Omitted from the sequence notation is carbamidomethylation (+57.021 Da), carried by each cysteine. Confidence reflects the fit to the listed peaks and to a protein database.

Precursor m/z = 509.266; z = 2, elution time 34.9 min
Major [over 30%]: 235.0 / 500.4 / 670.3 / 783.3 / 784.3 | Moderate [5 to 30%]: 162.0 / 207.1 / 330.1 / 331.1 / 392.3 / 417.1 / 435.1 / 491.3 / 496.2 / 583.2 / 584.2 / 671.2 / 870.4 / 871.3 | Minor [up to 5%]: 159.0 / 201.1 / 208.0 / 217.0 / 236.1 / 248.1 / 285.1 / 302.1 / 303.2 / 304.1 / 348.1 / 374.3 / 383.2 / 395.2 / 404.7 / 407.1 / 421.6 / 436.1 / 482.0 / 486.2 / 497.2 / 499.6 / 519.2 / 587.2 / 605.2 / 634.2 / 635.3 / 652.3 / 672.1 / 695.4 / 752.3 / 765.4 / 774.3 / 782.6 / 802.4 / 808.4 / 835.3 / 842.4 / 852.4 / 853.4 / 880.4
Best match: FSISSTFTK - almost certain, 99%
Modifications: none
Chemical formula: C47H72N10O15
Explained intensity: 86%
Precursor neutral mass: 1016.517 Da
Order taken from the database: none
Ion assignments: [(207.1, "a2"), (217.0, "b2-H2O"), (235.0, "b2"), (248.1, "y2"), (330.1, "b3-H2O"), (348.1, "b3"), (383.2, "y7-H2O++"), (392.3, "y7++"), (395.2, "y3"), (417.1, "b4-H2O"), (435.1, "b4"), (436.1, "b4 isotope"), (496.2, "y4"), (497.2, "y4 isotope"), (500.4, "precursor-H2O++"), (583.2, "y5"), (584.2, "y5 isotope"), (652.3, "y6-H2O"), (670.3, "y6"), (671.2, "y6 isotope"), (783.3, "y7"), (784.3, "y7 isotope"), (870.4, "y8"), (871.3, "b8")]

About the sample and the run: The sample: run type: standard; material: synthetic tryptic peptide pool. The fragmentation method was CID, and the measurements were made on Orbitrap Fusion ETD. Fragments were measured at unit resolution, so match them within 0.5 m/z. Origin: chemical peptide synthesis.